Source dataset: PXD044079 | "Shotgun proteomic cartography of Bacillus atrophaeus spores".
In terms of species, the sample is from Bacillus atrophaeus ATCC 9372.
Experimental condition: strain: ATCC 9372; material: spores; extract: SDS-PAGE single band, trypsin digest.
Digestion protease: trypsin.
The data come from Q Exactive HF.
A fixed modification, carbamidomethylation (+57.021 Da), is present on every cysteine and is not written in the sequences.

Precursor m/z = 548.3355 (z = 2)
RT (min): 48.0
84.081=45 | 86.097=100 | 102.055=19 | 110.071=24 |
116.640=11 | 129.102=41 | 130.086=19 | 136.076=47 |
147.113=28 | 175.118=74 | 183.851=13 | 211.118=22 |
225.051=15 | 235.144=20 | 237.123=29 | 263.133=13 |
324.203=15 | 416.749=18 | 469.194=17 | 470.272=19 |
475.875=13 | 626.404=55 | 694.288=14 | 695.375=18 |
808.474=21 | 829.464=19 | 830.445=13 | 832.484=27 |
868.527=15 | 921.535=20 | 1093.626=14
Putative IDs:
  ARIEPGAIIR [0.99]
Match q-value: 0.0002; Order not fixed by the main ion series: A1-R2, I3-E4, P5-A7
Explained peaks: [(86.097, "imm(L/I)"), (102.055, "imm(E)"), (175.118, "y(1)"), (211.118, "b(2)-NH3"), (324.203, "b(3)-NH3"), (470.272, "b(4)"), (626.404, "y(6)"), (695.375, "b(7)"), (808.474, "b(8)"), (868.527, "y(8)"), (921.535, "b(9)")]